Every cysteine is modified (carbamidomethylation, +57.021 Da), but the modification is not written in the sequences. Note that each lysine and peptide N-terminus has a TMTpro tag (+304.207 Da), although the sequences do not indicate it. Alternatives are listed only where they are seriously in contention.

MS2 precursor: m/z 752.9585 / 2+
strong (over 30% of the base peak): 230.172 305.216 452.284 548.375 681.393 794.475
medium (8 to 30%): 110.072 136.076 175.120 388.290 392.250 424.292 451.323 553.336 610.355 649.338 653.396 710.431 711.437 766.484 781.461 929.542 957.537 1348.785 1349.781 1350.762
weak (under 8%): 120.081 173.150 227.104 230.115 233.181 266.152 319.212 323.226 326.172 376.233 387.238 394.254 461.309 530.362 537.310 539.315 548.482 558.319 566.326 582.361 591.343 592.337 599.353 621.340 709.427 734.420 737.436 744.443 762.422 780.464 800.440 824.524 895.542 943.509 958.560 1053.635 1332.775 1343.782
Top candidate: FTGALYPK (confidence 0.99)
Mods: only the fixed ones; Molecular formula: C60[13C]14H115N11[15N]4O17; Calculated monoisotopic mass: 1503.8946 Da; Share of listed intensity explained: 63%; Order taken from the database: none
Fragment annotation: 451.323 y1, 548.375 y2, 711.437 y3, 824.524 y4, 1053.635 y7, 452.284 b1, 553.336 b2, 610.355 b3, 681.393 b4, 794.475 b5, 957.537 b6, 530.362 y2-H2O, 592.337 b3-H2O, 424.292 a1, 582.361 a3, 653.396 a4, 766.484 a5, 929.542 a6, 744.443 p-NH3²⁺, 230.115 int(TGA), 120.081 immonium F, 136.076 immonium Y, 305.216 tag ion

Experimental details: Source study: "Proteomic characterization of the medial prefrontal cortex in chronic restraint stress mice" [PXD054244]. The sample was obtained from Mus musculus. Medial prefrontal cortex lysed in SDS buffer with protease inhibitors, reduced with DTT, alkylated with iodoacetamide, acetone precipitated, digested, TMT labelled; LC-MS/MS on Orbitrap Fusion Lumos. The sample: material: medial prefrontal cortex. The peptides come from proteins digested with trypsin. Which instrument? Orbitrap Fusion Lumos.